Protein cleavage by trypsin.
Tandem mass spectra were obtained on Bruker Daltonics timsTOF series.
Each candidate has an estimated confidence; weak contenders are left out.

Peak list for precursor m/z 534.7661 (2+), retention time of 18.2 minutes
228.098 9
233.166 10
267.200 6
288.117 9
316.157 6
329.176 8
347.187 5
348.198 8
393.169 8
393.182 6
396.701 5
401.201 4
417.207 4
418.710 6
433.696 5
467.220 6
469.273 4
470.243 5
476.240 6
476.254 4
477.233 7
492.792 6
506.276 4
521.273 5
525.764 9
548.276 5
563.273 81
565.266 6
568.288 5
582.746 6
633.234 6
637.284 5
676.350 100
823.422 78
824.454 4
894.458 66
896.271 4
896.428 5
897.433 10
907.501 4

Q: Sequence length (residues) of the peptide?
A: Peptide length = 10 residues.

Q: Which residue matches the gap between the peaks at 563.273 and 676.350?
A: Gap 113.077: leucine or isoleucine (L/I), residue mass 113.084.

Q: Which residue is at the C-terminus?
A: K, lysine.

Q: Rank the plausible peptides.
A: SSAFISEAEK
Certainty: very high
Runners-up: none

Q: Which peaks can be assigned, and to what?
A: 676.350 y6, 563.273 y5, 823.422 y7, 894.458 y8, 525.764 parent-H2O^2+, 228.098 b3-H2O, 329.176 y3-H2O, 477.233 internal-FISE, 393.182 b4, 476.240 y4, 347.187 y3, 401.201 internal-ISEA

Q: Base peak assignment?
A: Peak m/z 676.350 -> y6: the last 6 residues (ISEAEK), charge 1+.

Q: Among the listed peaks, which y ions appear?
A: y3, y4, y5, y6, y7 and y8.

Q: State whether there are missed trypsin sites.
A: No.

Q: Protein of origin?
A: Fer-1-like protein 6 (FER1L6, Q2WGJ9, Homo sapiens), residues 640 to 649.